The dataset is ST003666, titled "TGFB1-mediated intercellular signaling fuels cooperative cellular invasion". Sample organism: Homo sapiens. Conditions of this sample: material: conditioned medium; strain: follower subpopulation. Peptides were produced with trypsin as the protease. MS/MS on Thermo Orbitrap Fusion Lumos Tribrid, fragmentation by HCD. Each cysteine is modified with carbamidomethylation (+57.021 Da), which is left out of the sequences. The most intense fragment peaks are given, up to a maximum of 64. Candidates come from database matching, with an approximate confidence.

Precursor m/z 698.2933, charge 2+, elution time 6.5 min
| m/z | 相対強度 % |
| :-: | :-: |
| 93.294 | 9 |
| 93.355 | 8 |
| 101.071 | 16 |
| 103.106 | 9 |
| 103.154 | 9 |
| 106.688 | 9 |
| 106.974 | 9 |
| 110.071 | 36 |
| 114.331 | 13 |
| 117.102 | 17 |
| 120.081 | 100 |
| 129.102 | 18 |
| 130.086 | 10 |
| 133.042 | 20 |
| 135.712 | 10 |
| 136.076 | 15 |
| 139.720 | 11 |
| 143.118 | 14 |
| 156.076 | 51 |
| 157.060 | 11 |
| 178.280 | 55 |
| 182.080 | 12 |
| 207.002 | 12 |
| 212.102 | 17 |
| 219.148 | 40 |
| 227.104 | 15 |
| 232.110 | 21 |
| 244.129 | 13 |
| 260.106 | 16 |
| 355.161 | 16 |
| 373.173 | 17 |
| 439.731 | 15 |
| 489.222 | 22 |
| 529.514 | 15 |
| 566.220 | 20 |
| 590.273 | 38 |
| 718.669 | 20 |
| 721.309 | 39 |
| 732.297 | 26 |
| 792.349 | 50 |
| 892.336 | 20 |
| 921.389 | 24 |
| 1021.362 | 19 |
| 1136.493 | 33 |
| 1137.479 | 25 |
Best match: VCSQEAMTGPCR
Chance of being right: 0.99
Competing matches: none
Formula: C53H90N18O20S3
Theoretical neutral mass: 1394.5741 Da
Share of listed intensity explained: 28%
Bond coverage: 6 of 11
Protein: Amyloid beta precursor like protein 2 (APLP2, Q06481)
Residues: 309-320
Observed mass: 1394.572 Da
Specificity: one end was not made by the enzyme
Peak labels:
101.071	Q immonium
133.042	C(cam) immonium
232.110	a2+
260.106	b2+
489.222	y4+
590.273	y5+
721.309	y6+
792.349	y7+
921.389	y8+
1136.493	y10+